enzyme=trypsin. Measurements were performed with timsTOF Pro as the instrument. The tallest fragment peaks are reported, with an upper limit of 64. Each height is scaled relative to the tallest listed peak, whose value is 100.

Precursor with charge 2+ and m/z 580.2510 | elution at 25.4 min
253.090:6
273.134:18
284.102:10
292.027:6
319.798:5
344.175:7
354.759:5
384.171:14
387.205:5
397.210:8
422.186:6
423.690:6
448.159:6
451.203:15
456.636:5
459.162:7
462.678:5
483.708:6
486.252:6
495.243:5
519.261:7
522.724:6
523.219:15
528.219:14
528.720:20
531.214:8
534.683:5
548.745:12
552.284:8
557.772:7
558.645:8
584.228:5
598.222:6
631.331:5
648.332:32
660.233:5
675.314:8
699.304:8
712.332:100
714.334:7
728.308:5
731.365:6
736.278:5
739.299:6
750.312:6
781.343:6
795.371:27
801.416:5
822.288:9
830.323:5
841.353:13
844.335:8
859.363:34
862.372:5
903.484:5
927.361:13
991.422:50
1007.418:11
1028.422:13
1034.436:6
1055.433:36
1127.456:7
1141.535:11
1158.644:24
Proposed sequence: NWM(ox)PMSYSK, very likely, 95%
Mods: oxidation on M3
Chemical formula: C51H74N12O15S2
Calculated monoisotopic mass: 1158.4838 Da
Precursor mass error: +3.1 ppm
Share of listed intensity explained: 29%
Bond coverage: 4 of 8
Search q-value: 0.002
Marked peaks: {"397.210": "y(3)+", "712.332": "y(6)+", "859.363": "y(7)+", "523.219": "y(8)++", "448.159": "b(3)+", "841.353": "y(7)-H2O+", "1028.422": "y(8)-NH3+", "284.102": "b(2)-NH3+", "273.134": "a(2)+"}